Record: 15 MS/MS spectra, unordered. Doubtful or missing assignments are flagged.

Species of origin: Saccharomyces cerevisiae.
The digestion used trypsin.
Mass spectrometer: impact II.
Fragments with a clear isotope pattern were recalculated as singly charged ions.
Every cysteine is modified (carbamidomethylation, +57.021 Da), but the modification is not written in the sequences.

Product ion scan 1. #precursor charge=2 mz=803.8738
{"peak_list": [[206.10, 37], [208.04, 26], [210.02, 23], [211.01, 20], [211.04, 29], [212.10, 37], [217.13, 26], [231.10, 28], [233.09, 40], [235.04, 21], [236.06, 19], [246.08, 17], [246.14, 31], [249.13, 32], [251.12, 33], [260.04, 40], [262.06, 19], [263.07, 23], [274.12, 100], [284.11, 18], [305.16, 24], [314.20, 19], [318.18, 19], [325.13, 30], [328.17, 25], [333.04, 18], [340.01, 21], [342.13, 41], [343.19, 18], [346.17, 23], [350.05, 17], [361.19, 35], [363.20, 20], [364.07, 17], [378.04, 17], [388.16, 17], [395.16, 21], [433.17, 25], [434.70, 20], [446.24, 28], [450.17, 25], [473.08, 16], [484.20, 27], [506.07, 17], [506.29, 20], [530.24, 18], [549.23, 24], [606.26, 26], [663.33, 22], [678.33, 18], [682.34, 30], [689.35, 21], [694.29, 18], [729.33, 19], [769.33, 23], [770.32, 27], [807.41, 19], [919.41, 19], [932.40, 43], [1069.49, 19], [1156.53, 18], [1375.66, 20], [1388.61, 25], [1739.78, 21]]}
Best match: TMLDNIERDANDLS, 90%
Precursor error: +1.6 ppm; Explained intensity: 9%; Order taken from the database: T1-M2, D4-I6, E7-D12, L13-S14
Labelled peaks:
- 233.09: b2
- 328.17: b3-H2O
- 1388.61: b12
- 346.17: b3
- 318.18: a3
- 919.41: y8

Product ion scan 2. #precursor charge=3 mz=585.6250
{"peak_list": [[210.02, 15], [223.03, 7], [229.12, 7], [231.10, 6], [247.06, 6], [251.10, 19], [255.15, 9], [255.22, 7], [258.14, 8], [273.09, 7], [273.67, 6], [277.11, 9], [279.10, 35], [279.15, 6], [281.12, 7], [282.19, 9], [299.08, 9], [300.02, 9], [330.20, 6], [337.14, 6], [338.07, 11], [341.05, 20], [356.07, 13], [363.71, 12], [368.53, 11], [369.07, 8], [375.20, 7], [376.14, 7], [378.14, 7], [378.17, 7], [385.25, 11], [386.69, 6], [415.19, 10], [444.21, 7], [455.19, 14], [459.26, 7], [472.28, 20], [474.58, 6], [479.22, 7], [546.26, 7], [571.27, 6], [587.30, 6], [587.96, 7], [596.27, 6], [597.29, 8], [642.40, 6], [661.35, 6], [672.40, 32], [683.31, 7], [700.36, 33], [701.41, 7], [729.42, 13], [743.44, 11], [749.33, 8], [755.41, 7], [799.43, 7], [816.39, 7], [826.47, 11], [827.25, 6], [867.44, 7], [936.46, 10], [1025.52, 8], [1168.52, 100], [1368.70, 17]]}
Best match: RISIGGGSCAISGGYGSR, 60%
Labelled peaks:
- 867.44: y9
- 683.31: y7
- 596.27: y6

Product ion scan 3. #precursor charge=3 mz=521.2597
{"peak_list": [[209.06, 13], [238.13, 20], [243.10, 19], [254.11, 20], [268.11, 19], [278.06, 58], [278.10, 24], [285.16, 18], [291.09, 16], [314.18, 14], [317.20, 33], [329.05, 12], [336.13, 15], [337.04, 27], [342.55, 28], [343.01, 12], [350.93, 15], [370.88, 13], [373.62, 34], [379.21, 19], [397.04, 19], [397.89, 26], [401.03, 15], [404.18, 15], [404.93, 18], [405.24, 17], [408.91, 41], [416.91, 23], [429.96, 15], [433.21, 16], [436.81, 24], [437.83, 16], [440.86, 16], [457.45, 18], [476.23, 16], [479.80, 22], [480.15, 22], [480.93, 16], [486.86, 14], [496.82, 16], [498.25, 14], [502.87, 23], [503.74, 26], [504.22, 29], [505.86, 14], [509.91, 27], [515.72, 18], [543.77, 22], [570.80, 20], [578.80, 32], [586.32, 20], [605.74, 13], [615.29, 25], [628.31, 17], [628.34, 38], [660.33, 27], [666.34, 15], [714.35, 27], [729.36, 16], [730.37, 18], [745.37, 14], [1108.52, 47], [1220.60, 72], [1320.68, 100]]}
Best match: NQVITRQEPDM(+15.99)SK, 90%
Precursor error: +0.4 ppm; Explained intensity: 13%; Order taken from the database: N1-Q2, I4-T5, R6-K13
Labelled peaks:
- 1220.60: y10
- 628.34: y11-CH4SO++
- 660.33: y11++
- 503.74: y8++
- 243.10: b2
- 314.18: a3

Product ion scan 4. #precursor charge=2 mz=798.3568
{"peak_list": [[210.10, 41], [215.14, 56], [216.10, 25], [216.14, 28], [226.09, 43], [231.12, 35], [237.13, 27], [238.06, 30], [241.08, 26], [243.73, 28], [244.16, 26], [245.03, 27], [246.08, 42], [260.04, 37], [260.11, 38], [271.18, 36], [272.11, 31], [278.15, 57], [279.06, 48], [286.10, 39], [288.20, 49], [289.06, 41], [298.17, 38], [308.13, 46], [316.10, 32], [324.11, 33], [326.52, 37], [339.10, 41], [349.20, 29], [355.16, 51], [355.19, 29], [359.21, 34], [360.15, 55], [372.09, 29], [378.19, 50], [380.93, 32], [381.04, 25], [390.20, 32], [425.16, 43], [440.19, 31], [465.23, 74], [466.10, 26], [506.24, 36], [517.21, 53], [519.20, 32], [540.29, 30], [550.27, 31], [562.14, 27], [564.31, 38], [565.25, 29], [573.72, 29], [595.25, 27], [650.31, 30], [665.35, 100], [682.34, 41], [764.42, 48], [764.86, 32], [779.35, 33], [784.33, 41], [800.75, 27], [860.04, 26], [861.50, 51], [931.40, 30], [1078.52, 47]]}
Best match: MQEEGIENFDDIR, 90%
Precursor error: +3.6 ppm; Explained intensity: 7%; Order taken from the database: M1-Q2, G5-E7, N8-D11, I12-R13
Labelled peaks:
- 288.20: y2
- 1078.52: y9
- 260.11: b2
- 779.35: y6

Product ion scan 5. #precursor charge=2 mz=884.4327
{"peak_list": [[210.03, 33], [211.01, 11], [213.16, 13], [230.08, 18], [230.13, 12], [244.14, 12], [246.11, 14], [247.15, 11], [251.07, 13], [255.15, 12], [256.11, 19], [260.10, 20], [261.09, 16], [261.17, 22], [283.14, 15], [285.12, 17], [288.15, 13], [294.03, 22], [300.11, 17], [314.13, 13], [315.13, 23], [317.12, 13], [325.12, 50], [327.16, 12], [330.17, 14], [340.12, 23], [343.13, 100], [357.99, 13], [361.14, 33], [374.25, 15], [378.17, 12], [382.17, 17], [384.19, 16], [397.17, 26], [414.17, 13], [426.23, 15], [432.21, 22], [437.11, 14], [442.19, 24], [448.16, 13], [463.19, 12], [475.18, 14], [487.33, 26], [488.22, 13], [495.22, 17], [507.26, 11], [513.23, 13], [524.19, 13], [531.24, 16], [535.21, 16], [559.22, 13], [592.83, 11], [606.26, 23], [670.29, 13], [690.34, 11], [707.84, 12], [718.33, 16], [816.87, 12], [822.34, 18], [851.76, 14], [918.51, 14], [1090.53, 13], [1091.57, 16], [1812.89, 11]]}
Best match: DGSTVAFGDTACVLINK, 90%
Precursor error: -0.0 ppm; Explained intensity: 21%; Order taken from the database: D1-T4, V5-A6, F7-D9, T10-V13, I15-K17
Labelled peaks:
- 343.13: b4-H2O
- 361.14: b4
- 487.33: y4
- 442.19: b5-H2O
- 531.24: b6
- 374.25: y3
- 918.51: y8
- 513.23: b6-H2O

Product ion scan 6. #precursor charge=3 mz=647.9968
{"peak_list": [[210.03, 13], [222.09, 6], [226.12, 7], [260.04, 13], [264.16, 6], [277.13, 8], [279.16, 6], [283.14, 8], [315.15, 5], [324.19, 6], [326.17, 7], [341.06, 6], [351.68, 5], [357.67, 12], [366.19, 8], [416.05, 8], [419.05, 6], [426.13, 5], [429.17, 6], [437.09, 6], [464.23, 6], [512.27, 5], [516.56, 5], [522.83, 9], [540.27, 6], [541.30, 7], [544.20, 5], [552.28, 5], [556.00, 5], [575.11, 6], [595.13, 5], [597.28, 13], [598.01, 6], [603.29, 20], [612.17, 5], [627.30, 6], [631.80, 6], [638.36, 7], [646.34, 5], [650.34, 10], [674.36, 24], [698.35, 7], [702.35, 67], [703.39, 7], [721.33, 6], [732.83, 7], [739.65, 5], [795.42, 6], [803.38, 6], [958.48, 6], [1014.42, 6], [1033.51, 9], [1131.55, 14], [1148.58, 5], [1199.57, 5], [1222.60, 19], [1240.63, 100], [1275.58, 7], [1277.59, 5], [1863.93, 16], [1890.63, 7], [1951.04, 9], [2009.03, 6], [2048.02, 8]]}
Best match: SRSASGGVPQGFITSFESK, 90%
Precursor error: +4.8 ppm; Explained intensity: 45%; Order taken from the database: S1-G7, P9-Q10, S15-K19
Labelled peaks:
- 1240.63: y11
- 702.35: b8
- 674.36: a8
- 603.29: b7
- 1222.60: y11-H2O
- 1131.55: b12
- 597.28: y5
- 283.14: int PQG
- 698.35: y6
- 958.48: y8
- 464.23: b10++
- 351.68: b8++

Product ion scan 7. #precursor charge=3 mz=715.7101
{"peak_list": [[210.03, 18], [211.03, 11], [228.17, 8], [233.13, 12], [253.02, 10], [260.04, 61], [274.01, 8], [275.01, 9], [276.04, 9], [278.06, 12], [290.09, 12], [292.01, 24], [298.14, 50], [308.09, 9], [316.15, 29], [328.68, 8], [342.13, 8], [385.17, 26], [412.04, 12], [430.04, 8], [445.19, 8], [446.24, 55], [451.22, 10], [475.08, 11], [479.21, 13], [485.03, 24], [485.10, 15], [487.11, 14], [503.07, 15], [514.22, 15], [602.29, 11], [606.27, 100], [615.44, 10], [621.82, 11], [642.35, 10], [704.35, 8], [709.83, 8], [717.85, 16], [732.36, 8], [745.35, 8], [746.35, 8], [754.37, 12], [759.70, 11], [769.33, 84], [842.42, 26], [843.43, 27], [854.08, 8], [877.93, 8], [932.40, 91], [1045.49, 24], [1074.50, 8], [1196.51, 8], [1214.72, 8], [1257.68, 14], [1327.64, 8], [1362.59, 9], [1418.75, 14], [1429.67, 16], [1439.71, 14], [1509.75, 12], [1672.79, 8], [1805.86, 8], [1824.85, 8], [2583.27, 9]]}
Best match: KLFILTSNNNGTPYYFPR, 60%
Labelled peaks:
- 606.27: y10-NH3++
- 843.43: y6 isotope
- 842.42: y6
- 1429.67: y12
- 745.35: y5

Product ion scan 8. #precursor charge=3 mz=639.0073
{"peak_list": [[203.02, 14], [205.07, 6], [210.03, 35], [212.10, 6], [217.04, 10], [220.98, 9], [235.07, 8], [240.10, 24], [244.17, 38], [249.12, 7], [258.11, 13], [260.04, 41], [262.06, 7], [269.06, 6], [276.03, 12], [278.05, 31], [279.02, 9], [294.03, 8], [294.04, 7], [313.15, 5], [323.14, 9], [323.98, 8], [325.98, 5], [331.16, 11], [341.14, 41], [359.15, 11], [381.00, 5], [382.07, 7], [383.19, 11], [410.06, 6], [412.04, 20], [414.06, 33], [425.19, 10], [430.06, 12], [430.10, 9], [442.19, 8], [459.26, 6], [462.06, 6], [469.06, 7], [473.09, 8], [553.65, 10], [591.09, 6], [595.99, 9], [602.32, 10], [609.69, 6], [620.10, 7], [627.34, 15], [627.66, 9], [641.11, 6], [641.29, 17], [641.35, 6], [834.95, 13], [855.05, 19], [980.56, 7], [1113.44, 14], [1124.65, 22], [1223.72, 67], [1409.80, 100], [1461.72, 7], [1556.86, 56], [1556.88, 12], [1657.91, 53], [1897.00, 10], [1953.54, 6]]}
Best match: EQTFWVDSVVRNPIPK, 90%
Precursor error: +0.1 ppm; Explained intensity: 45%; Order taken from the database: E1-Q2, D7-N12, P13-I14, P15-K16
Labelled peaks:
- 1409.80: y12
- 1223.72: y11
- 1556.86: y13
- 1657.91: y14
- 341.14: b3-H2O
- 244.17: y2
- 240.10: b2-H2O
- 1124.65: y10
- 258.11: b2
- 331.16: a3
- 359.15: b3
- 1461.72: b12
- 249.12: int TF
- 212.10: int NP

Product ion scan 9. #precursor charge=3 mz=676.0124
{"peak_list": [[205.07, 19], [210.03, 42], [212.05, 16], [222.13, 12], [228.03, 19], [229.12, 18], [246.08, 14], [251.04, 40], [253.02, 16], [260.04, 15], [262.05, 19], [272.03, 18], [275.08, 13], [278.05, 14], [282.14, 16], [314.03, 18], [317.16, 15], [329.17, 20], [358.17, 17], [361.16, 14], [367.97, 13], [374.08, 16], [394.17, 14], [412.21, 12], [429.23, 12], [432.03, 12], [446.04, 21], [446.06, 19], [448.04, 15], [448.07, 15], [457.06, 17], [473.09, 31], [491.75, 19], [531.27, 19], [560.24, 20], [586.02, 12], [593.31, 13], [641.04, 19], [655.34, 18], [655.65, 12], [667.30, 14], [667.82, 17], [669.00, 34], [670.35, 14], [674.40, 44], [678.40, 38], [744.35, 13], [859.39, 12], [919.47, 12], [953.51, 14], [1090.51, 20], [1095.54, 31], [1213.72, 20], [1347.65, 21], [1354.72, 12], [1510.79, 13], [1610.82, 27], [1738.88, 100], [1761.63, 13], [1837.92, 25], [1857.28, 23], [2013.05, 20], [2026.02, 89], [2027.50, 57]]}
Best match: TSVGASQQNHVDIDINSLK, 60%
Labelled peaks:
- 1738.88: y16
- 2026.02: precursor
- 1610.82: y14
- 1837.92: y17
- 670.35: precursor-NH3+++
- 919.47: y17++

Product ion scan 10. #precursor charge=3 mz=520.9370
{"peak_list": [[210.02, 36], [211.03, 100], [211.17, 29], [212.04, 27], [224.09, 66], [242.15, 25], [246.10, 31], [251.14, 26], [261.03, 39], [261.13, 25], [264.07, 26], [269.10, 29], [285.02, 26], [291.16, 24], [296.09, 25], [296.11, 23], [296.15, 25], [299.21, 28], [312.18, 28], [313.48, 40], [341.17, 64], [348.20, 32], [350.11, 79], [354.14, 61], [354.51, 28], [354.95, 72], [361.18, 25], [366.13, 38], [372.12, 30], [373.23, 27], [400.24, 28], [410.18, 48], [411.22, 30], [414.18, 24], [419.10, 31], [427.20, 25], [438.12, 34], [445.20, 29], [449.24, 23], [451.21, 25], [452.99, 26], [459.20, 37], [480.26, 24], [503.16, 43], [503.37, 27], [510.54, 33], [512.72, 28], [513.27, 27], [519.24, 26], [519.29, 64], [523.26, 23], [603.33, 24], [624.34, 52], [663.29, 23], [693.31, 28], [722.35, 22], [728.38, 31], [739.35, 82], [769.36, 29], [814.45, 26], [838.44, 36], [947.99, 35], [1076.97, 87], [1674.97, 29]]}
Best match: FFDISLVDSYLNK, 90%
Precursor error: +1.3 ppm; Explained intensity: 10%; Order taken from the database: F1-I4, S5-L6, S9-K13
Labelled peaks:
- 739.35: y6
- 624.34: y5
- 838.44: y7
- 361.18: y6-H2O++
- 523.26: b4
- 722.35: y6-NH3

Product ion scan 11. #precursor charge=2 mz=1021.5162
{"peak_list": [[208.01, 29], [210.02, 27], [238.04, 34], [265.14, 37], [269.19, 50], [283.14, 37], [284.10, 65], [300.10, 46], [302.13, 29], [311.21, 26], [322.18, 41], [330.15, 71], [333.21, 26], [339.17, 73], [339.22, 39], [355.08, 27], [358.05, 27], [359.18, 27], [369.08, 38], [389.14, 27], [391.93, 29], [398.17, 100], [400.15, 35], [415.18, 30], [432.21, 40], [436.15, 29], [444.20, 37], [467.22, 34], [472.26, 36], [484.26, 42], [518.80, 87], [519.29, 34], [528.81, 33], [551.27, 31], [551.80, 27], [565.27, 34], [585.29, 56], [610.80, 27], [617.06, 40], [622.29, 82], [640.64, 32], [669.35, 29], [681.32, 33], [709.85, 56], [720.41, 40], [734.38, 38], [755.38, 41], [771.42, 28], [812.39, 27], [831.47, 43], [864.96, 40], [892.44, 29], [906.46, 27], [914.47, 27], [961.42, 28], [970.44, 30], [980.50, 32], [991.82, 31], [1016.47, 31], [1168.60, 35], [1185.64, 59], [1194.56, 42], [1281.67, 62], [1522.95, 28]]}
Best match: (-17.03)-QLPANDLITNSGDLTIMSR, 90%
Precursor error: +1.4 ppm; Explained intensity: 9%; Order taken from the database: Q1-P3, A4-D6, T9-S11, G12-D13, L14-R19
Labelled peaks:
- 622.29: b6
- 1194.56: y11
- 322.18: b3
- 720.41: y6
- 892.44: y8

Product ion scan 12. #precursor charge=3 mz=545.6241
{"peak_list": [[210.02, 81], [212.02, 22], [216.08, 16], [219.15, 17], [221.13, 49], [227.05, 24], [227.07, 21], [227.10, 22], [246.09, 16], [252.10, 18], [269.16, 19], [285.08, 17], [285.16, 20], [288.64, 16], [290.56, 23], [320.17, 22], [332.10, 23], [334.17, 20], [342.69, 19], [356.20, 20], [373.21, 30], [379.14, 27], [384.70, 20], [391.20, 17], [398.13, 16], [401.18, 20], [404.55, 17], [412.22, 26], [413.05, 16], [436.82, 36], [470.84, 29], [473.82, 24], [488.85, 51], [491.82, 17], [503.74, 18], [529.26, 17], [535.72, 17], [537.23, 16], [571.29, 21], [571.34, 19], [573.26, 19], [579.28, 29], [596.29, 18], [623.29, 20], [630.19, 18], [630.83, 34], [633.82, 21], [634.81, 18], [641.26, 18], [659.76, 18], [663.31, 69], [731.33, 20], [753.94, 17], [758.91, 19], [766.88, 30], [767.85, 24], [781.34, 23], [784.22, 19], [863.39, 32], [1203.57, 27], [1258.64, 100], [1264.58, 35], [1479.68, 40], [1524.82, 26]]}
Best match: TFKPFKPNNSTPEK, 60%
Labelled peaks:
- 1258.64: y11
- 221.13: a2
- 373.21: y3
- 758.91: y13-NH3++

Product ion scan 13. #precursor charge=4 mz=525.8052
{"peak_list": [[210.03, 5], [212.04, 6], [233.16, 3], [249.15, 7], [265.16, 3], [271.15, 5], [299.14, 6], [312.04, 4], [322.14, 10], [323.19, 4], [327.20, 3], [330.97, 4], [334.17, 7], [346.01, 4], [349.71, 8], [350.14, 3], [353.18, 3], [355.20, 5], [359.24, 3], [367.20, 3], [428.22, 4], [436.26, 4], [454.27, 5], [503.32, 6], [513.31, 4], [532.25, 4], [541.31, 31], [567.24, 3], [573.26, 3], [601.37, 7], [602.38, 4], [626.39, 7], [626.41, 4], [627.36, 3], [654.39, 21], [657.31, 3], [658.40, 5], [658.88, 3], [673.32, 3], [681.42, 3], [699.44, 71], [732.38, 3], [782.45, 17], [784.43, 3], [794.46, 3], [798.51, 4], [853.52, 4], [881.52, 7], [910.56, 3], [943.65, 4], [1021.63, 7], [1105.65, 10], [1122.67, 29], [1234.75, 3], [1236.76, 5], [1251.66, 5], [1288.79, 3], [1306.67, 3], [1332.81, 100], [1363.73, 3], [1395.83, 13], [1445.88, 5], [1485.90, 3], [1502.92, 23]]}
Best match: TGYYLGIPLTGPKPLPTRR, 90%
Precursor error: +1.2 ppm; Explained intensity: 38%; Order taken from the database: T1-Y3, Y4-L5, P8-L9, G11-L15, P16-R19
Labelled peaks:
- 1332.81: y12
- 1122.67: y10
- 1502.92: y14
- 322.14: b3
- 1105.65: y10-NH3
- 1021.63: y9
- 334.17: int YLG
- 881.52: y16-NH3++
- 658.40: y12-NH3++
- 1445.88: y13
- 265.16: y4++
- 1485.90: y14-NH3

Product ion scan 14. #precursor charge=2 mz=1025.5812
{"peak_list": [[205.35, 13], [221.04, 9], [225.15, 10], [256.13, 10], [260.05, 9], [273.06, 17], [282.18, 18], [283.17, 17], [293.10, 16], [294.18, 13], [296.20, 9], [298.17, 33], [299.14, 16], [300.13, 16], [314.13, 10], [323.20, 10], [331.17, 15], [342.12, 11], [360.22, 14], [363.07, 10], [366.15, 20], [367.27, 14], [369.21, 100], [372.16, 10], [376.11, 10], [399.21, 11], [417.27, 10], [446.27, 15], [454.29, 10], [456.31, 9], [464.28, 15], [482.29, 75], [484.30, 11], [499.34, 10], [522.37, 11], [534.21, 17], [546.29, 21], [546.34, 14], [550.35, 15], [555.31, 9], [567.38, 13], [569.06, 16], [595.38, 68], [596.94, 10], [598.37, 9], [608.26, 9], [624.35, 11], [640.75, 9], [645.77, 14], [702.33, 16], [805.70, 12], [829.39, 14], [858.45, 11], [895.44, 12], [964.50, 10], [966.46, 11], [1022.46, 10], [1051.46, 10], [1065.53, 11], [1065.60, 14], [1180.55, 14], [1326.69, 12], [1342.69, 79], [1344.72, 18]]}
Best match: SPLAILIPTSAQPTDVLSAR, 90%
Precursor error: +0.4 ppm; Explained intensity: 37%; Order taken from the database: S1-L3, P8-V16, L17-R20
Labelled peaks:
- 369.21: b4
- 1342.69: y13
- 482.29: b5
- 595.38: b6
- 298.17: b3
- 446.27: y4
- 464.28: b5-H2O
- 567.38: a6
- 314.13: int PTD

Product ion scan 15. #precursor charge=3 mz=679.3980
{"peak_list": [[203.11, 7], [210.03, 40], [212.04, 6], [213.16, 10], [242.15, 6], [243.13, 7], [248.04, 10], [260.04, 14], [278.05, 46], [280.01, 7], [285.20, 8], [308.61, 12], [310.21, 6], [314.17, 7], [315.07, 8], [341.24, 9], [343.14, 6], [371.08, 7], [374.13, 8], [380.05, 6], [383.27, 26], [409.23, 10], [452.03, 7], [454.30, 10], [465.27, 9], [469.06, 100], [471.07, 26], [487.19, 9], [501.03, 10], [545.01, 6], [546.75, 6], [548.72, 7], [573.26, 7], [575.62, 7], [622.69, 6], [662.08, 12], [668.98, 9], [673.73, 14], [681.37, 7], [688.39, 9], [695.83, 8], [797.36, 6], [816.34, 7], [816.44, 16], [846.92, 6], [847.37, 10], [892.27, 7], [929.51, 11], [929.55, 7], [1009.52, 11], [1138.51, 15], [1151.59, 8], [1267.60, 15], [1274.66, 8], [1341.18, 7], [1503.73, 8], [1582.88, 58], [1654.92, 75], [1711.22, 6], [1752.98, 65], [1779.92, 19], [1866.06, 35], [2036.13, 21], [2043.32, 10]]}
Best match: AVIVAPTRDLALQIEAEVK, 90%
Precursor error: +2.2 ppm; Explained intensity: 27%; Order taken from the database: A1-V2, P6-A11, I14-K19
Labelled peaks:
- 1752.98: y16
- 1582.88: y14
- 1866.06: y17
- 383.27: b4
- 816.44: y7
- 673.73: precursor-NH3+++
- 929.51: y8
- 454.30: b5
- 465.27: y8++
- 688.39: y6
- 622.69: y17+++